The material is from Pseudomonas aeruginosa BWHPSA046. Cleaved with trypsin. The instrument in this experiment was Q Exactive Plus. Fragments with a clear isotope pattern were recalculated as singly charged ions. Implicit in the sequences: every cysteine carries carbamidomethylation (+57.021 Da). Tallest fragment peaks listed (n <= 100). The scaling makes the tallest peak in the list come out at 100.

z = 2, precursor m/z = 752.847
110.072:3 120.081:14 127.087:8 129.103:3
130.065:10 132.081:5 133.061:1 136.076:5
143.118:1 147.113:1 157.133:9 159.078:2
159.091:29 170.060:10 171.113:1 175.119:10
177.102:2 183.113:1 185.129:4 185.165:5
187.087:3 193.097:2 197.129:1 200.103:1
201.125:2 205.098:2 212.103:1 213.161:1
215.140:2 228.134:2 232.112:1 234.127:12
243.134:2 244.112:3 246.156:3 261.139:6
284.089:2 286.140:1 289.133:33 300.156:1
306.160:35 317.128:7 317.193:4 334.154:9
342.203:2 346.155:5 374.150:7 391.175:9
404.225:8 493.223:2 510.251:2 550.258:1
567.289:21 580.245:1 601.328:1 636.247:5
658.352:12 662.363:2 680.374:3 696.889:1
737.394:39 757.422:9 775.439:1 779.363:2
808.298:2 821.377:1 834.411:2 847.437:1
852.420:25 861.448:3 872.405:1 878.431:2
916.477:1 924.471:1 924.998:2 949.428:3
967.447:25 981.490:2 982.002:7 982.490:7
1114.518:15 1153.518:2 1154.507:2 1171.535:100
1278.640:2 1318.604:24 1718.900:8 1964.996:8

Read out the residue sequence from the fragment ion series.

A precursor at m/z 752.847 with charge 2+ means a neutral mass of 1503.679 Da.

y series, C-terminal residue first, counted from water plus a proton (19.018):
y1 175.119: +156.101 = R
y2 246.156: +71.037 = A
y3 317.193: +71.037 = A
y4 404.225: +87.032 = S
y5 567.289: +163.064 = Y
y6 680.374: +113.085 = L/I
y7 737.394: +57.020 = G
y8 852.420: +115.026 = D
y9 967.447: +115.027 = D
y10 1114.518: +147.071 = F
y11 1171.535: +57.017 = G
y12 1318.604: +147.069 = F
What is left from the last y ion to MH+: 186.08 = W

The b-ion series, read from the N-terminus, with a start of 1.007 (one proton):
b2 334.154: +333.147 = possibly F + W
b3 391.175: +57.021 = G

The peptide WFGFDDGIYSAAR is the match, with a theoretical mass of 1503.678 Da. Note that the steps do not separate L from I.

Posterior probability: 0.99
Peak identities: 175.119 = y(1), 246.156 = y(2), 317.193 = y(3), 404.225 = y(4), 567.289 = y(5), 680.374 = y(6), 737.394 = y(7), 852.420 = y(8), 967.447 = y(9), 1114.518 = y(10), 1171.535 = y(11), 1318.604 = y(12), 334.154 = b(2), 391.175 = b(3), 550.258 = y(5)-NH3, 662.363 = y(6)-H2O, 834.411 = y(8)-H2O, 1153.518 = y(11)-H2O, 1154.507 = y(11)-NH3, 306.160 = a(2), 143.118 = int. GI-CO, 159.078 = int. SA, 171.113 = int. GI, 177.102 = int. FG-CO, 205.098 = int. FG, 286.140 = int. DGI, 120.081 = imm(F), 136.076 = imm(Y), 159.091 = imm(W)